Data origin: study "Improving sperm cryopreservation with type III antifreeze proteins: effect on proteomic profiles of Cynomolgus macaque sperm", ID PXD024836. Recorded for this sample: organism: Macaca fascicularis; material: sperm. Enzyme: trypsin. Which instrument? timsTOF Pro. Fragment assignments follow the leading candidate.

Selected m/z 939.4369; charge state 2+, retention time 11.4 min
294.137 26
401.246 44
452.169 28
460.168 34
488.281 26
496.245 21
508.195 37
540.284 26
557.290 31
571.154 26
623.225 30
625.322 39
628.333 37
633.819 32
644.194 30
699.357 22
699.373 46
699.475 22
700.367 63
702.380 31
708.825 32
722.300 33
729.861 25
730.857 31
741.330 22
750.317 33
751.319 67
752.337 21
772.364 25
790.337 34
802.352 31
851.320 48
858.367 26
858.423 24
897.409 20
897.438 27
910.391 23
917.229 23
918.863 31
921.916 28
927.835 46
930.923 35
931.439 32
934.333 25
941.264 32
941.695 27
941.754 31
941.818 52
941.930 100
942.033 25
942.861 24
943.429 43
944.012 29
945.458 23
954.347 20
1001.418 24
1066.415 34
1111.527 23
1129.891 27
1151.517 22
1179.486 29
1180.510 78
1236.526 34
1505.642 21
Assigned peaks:
488.281: y4
699.373: y7 +GPG
628.333: y12++
508.195: b4
623.225: b5 +D
751.319: b6 +K
1066.415: b9 +GEE
1179.486: b10 +L
1236.526: b11 +G
802.352: b15++
625.322: y6-NH3
790.337: b7-H2O
1151.517: a10
930.923: precursor-NH3++
496.245: int PGNVQ
Top hit: YQESDKGEELGPGNVQK
Probability: 99%
PTMs: none
Monoisotopic mass: 1876.8803 Da
Error: -11.2 ppm
Explained intensity: 25%
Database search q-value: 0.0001
Neutral mass: 1876.859 Da
Stretches of unproven order: Y1-S4, G7-E9, P12-G13, N14-V15, Q16-K17